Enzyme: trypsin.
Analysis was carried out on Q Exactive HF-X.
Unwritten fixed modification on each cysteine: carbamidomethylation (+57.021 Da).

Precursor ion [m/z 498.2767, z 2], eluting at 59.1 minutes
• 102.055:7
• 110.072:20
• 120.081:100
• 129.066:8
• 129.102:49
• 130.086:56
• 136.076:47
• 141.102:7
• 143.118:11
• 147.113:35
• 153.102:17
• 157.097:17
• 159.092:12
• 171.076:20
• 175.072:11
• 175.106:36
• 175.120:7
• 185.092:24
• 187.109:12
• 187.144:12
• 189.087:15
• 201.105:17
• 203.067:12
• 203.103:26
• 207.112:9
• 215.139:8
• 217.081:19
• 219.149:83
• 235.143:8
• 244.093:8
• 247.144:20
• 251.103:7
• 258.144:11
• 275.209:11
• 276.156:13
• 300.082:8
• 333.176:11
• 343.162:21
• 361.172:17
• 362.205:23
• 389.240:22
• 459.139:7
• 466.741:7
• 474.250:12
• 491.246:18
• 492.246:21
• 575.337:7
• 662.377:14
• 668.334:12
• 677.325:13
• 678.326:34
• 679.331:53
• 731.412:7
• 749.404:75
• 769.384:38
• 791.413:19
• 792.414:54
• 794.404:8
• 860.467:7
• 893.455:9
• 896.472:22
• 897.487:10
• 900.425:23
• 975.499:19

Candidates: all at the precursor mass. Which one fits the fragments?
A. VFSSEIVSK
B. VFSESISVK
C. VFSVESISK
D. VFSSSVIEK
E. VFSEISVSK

Result: D, VFSSSVIEK. Matched b and y ions per candidate: 6 for A, 5 for B, 5 for C, 8 for D and 5 for E.

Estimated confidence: highly likely
Fragment annotation:
  102.055 imm(E)
  120.081 imm(F)
  129.102 y1-H2O
  130.086 y1-NH3
  147.113 y1
  219.149 a2
  247.144 b2
  258.144 y2-H2O
  276.156 y2
  361.172 int(SSSV)
  389.240 y3
  575.337 y5
  662.377 y6
  749.404 y7
  896.472 y8